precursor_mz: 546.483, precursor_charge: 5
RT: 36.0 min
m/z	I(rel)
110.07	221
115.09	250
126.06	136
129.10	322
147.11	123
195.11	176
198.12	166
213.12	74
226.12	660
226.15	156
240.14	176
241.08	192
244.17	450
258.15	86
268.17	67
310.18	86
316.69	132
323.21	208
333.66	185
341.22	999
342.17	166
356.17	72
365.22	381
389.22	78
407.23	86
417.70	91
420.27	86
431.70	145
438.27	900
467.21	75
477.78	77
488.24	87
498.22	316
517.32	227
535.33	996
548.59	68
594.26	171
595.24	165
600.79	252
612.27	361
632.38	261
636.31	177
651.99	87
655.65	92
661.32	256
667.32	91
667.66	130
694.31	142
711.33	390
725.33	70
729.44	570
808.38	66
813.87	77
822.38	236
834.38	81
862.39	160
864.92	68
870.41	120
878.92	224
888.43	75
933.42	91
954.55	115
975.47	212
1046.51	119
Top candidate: EEEKNVASDANHSLHLPQPPPPPPK
Probability: 0.90
Chemical formula: C120H186N34O39
Share of listed intensity explained: 69%
Cleavages seen: 8 of 24
Protein: Zinc finger and BTB domain-containing protein 39 (ZBTB39, O15060)
Interpreted peaks: 341.22 y3; 535.33 y5; 438.27 y4; 226.12 int(PQ); 729.44 y7; 244.17 y2; 711.33 b6-H2O; 365.22 y7(2+); 612.27 b5-H2O; 129.10 y1-H2O; 498.22 b4-H2O; 632.38 y6; 822.38 b15-H2O(2+); 878.92 b16-H2O(2+); 110.07 Imm-H; 323.21 y3-H2O; 241.08 b2-H2O; 240.14 int(EK-H2O); 195.11 int(PP); 198.12 int(PQ-CO); 226.15 y2-H2O; 316.69 y6(2+); 667.66 b18(3+) isotope; 147.11 y1; 954.55 y9; 667.32 b18(3+); 258.15 int(EK); 420.27 y4-H2O; 389.22 int(PPPP); 477.78 y9(2+); 356.17 b6-H2O(2+); 268.17 y5(2+)

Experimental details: Organism(s): Homo sapiens. Proteins were cut into peptides with trypsin. The spectra were recorded with HCD fragmentation.